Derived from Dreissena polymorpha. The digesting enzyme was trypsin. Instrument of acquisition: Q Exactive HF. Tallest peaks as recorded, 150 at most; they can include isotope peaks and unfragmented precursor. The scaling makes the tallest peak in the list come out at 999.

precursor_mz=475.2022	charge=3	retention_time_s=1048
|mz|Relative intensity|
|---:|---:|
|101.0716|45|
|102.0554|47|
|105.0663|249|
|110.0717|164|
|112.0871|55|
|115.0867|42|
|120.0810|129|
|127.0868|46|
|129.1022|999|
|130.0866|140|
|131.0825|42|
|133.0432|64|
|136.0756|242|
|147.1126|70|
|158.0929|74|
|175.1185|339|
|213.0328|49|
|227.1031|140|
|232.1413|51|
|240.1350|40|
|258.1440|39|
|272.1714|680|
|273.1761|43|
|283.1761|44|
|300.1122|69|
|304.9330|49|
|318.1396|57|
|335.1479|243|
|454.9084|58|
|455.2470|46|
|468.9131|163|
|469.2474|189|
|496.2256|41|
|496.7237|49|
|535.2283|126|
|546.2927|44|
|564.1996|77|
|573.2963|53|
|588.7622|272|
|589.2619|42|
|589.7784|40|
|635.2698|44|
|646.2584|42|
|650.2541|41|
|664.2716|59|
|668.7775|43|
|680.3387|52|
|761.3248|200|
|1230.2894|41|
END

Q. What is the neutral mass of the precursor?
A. 1422.585 Da, the result of (m/z minus 1.00728) times 3.

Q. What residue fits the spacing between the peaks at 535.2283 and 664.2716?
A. Gap 129.0433: glutamate (E), residue mass 129.0426.

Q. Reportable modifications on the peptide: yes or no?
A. Yes. Reportable: carbamidomethylation on C2, carbamidomethylation on C3 and carbamidomethylation on C10.

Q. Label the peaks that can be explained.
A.
* 175.1185 = y1 +R
* 335.1479 = y2 +C(+57.02)
* 535.2283 = y4 +AE
* 664.2716 = y5 +E
* 761.3248 = y6 +P
* 588.7622 = y9^2 +C(+57.02)RV
* 668.7775 = y10^2 +C(+57.02)
* 564.1996 = b4
* 158.0929 = y1-NH3
* 646.2584 = y5-H2O
* 102.0554 = imm. E
* 112.0871 = imm. R-NH3
* 133.0432 = imm. C(cam)
* 589.2619 = y9^2 M+1

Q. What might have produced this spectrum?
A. SC(+57.02)C(+57.02)RVPEAEC(+57.02)R
Confidence: 0.99
Alternatives: none in contention